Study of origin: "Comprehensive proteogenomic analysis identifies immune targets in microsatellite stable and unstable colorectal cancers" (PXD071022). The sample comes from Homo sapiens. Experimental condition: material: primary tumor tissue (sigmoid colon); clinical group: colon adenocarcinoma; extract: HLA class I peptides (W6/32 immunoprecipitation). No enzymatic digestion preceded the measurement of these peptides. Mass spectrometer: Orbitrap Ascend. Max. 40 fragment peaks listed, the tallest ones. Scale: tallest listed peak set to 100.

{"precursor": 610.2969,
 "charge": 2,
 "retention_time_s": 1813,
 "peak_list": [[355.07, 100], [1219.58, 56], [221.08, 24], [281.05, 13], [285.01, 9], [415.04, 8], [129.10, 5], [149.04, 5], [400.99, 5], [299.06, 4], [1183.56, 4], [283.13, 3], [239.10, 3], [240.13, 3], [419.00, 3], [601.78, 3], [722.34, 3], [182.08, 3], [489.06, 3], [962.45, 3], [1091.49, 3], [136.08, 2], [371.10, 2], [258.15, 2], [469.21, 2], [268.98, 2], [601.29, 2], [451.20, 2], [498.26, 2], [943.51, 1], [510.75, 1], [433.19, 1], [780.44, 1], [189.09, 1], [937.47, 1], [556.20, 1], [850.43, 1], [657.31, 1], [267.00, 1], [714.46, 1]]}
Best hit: KESDVYKSTY - fairly confident, 90%
Precursor mass error: +2.0 ppm | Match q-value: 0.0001 | Protein: Zinc finger protein 398 (ZNF398, Q8TD17) | Residues: 248-257 | Measured neutral mass: 1218.579 Da | Order not shown by the fragments: S3-Y6
Fragment annotation:
182.08: y1
283.13: y2
498.26: y4
962.45: y8
1091.49: y9
258.15: b2
722.34: b6
850.43: b7
937.47: b8
240.13: b2-H2O
510.75: b9-H2O(2+)
601.29: prec-H2O(2+)
601.78: prec-NH3(2+)
1219.58: prec
136.08: imm(Y)